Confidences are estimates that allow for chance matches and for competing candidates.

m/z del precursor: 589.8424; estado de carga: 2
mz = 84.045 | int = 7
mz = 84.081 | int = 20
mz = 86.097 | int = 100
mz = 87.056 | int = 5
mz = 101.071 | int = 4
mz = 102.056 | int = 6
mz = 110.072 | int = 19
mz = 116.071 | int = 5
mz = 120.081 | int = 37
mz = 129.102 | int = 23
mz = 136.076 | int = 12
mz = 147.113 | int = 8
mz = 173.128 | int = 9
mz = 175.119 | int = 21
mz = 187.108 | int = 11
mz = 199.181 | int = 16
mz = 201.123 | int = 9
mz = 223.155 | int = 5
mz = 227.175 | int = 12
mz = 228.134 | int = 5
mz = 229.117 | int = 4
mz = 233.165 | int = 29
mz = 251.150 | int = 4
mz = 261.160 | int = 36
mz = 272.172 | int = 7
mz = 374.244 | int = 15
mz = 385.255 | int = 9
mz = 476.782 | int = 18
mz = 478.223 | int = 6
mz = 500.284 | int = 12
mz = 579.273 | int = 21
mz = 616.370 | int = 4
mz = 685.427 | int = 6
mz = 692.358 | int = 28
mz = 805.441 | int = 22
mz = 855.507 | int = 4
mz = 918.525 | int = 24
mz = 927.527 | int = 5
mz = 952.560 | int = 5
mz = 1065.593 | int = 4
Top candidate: IFLLLTSTDR
Reliability: confident, 99%
Bond coverage: 7 of 9
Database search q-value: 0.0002
Order not shown by the fragments: S7-D9
Peak labels:
mz = 84.045 | int = 7 | annotation = ?
mz = 84.081 | int = 20 | annotation = ?
mz = 86.097 | int = 100 | annotation = L/I immonium
mz = 87.056 | int = 5 | annotation = ?
mz = 101.071 | int = 4 | annotation = ?
mz = 102.056 | int = 6 | annotation = ?
mz = 110.072 | int = 19 | annotation = ?
mz = 116.071 | int = 5 | annotation = ?
mz = 120.081 | int = 37 | annotation = F immonium
mz = 129.102 | int = 23 | annotation = ?
mz = 136.076 | int = 12 | annotation = ?
mz = 147.113 | int = 8 | annotation = ?
mz = 173.128 | int = 9 | annotation = ?
mz = 175.119 | int = 21 | annotation = y_1
mz = 187.108 | int = 11 | annotation = ?
mz = 199.181 | int = 16 | annotation = LL-28 internal
mz = 201.123 | int = 9 | annotation = ?
mz = 223.155 | int = 5 | annotation = ?
mz = 227.175 | int = 12 | annotation = LL internal
mz = 228.134 | int = 5 | annotation = ?
mz = 229.117 | int = 4 | annotation = ?
mz = 233.165 | int = 29 | annotation = a_2
mz = 251.150 | int = 4 | annotation = ?
mz = 261.160 | int = 36 | annotation = b_2
mz = 272.172 | int = 7 | annotation = ?
mz = 374.244 | int = 15 | annotation = b_3
mz = 385.255 | int = 9 | annotation = ?
mz = 476.782 | int = 18 | annotation = ?
mz = 478.223 | int = 6 | annotation = y_4
mz = 500.284 | int = 12 | annotation = ?
mz = 579.273 | int = 21 | annotation = y_5
mz = 616.370 | int = 4 | annotation = ?
mz = 685.427 | int = 6 | annotation = ?
mz = 692.358 | int = 28 | annotation = y_6
mz = 805.441 | int = 22 | annotation = y_7
mz = 855.507 | int = 4 | annotation = ?
mz = 918.525 | int = 24 | annotation = y_8
mz = 927.527 | int = 5 | annotation = ?
mz = 952.560 | int = 5 | annotation = ?
mz = 1065.593 | int = 4 | annotation = y_9

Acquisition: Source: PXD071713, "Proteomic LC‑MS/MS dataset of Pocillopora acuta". This one is from Pocillopora acuta. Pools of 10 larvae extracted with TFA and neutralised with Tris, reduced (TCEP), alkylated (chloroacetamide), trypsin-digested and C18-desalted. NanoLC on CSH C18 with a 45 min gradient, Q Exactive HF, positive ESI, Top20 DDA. Proteins were subjected to digestion with trypsin. Spectra from Q Exactive HF, fragmentation method HCD.